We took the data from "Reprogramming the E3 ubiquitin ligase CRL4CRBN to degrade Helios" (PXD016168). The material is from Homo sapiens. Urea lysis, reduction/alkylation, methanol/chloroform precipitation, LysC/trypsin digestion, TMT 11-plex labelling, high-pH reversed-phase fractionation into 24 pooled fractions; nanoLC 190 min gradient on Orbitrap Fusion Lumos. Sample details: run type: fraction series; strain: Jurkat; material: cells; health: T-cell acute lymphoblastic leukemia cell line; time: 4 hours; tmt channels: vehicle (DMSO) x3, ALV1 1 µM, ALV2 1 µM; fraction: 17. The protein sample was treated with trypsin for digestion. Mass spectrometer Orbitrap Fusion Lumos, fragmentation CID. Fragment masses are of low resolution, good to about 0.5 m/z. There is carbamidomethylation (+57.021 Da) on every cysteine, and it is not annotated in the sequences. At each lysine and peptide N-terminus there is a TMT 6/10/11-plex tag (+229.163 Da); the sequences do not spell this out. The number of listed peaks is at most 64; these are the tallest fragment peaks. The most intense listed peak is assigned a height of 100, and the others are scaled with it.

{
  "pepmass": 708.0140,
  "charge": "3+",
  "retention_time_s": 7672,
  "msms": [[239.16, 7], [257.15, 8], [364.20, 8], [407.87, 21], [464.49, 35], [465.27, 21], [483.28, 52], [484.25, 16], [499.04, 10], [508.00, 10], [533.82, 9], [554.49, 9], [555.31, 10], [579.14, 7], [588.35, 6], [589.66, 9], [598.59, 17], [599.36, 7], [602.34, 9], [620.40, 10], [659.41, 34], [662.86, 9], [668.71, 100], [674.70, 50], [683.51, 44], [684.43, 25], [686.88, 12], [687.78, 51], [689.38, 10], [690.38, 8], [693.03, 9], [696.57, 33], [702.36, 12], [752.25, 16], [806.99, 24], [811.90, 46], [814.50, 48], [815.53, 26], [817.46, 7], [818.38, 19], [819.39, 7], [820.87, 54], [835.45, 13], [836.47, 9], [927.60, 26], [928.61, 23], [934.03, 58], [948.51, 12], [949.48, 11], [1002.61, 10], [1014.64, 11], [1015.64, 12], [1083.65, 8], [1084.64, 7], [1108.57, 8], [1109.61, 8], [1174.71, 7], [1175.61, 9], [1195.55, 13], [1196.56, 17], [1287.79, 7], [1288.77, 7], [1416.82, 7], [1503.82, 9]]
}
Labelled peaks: 668.71 is b(15)^3, 820.87 is b(12)^2, 483.28 is y(4), 814.50 is b(5), 683.51 is b(4), 464.49 is b(6)^2, 815.53 is b(5) M+1, 927.60 is b(6), 684.43 is b(4) M+1, 407.87 is b(5)^2, 818.38 is y(7)-NH3, 598.59 is y(10)^2, 484.25 is y(4) M+1, 752.25 is b(11)^2, 835.45 is y(7), 1195.55 is y(10), 702.36 is precursor-H2O^3, 948.51 is y(8), 1014.64 is b(7), 508.00 is b(7)^2, 620.40 is y(5), 689.38 is y(6)-H2O, 602.34 is y(5)-H2O, 554.49 is b(3), 836.47 is y(7) M+1, 1108.57 is y(9), 257.15 is y(2), 817.46 is y(7)-H2O, 1174.71 is b(8), 819.39 is y(7)-NH3 M+1, 239.16 is y(2)-H2O, 579.14 is b(8)-H2O^2, 1287.79 is b(9)
Peptide: PVQEMLSCLQSHPEHT (0.99)
Chemical formula: C87[13C]4H145N24[15N]O29S2
Calculated mass: 2121.0186 Da
Matched intensity: 55%
Bonds covered: 11 of 15
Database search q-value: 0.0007
Source protein: Glycerol-3-phosphate dehydrogenase 1-like protein (GPD1L, Q8N335)
Residues: 336-351
Organism: Homo sapiens
Observed mass: 2121.020 Da
Residues the ladder does not order: P1-Q3, Q10-S11, P13-E14